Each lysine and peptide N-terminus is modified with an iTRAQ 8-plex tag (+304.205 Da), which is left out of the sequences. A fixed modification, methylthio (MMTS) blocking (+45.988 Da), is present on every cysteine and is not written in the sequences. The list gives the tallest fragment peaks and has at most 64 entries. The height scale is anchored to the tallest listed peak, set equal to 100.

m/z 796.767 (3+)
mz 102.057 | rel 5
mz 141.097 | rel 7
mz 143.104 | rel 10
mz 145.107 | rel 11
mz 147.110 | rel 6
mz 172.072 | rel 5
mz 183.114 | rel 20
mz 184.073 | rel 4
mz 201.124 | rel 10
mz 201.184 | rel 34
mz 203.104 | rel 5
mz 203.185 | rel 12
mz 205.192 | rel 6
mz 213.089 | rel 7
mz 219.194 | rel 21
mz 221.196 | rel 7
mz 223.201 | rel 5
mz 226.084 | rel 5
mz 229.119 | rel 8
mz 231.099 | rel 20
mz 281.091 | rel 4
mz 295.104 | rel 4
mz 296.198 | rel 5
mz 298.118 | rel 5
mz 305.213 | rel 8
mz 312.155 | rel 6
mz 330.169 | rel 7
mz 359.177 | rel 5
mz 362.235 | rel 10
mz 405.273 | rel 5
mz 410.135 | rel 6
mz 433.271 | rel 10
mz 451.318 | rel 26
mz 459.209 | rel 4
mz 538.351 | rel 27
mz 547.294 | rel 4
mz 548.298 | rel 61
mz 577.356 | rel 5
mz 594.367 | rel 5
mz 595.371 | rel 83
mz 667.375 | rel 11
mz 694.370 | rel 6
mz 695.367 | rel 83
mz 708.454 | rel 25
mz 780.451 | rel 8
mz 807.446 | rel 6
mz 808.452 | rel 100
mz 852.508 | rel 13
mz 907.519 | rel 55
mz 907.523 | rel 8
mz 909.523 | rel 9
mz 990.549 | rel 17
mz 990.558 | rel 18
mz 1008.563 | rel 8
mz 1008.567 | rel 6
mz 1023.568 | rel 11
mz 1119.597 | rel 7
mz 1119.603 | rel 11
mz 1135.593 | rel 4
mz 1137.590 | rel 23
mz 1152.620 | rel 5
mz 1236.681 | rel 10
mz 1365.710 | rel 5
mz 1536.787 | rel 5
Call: GADFLVTEVENGGSLGSK (prob. 0.99)
Elemental formula: C90[13C]14H170N26[15N]2O35; Theoretical neutral mass: 2387.2794 Da; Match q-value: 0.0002; Protein match: Pyruvate kinase PKM (PKM, P14618); Location: 189-206; Protein's organism: Homo sapiens; Measured neutral mass: 2387.279 Da; Order not fixed by the main ion series: E8-V9, G13-S14
Peak identities: y1 at 451.318 | y2 at 538.351 | y3 at 595.371 | y4 at 708.454 | y6 at 852.508 | y7 at 909.523 | y8 at 1023.568 | y9 at 1152.620 | b1 at 362.235 | b2 at 433.271 | b3 at 548.298 | b4 at 695.367 | b5 at 808.452 | b6 at 907.519 | b7 at 1008.567 | b9 at 1236.681 | b10 at 1365.710 | b12 at 1536.787 | y3-H2O at 577.356 | y9-NH3 at 1135.593 | b7-H2O at 990.558 | b8-H2O at 1119.597 | a2 at 405.273 | a4 at 667.375 | a5 at 780.451 | internal-NG at 172.072 | internal-VT-H2O at 183.114 | internal-VT at 201.124 | internal-TE-CO at 203.104 | internal-EV at 229.119 | internal-TE at 231.099 | internal-VTE-H2O at 312.155 | internal-VTE at 330.169 | internal-TEVE at 459.209 | intact tag at 305.213

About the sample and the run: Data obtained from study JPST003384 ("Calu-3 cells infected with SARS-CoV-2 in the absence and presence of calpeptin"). Organism: Homo sapiens. Experimental condition: strain: Calu-3; material: cells. The proteins were cleaved with trypsin. The instrument was TripleTOF 5600.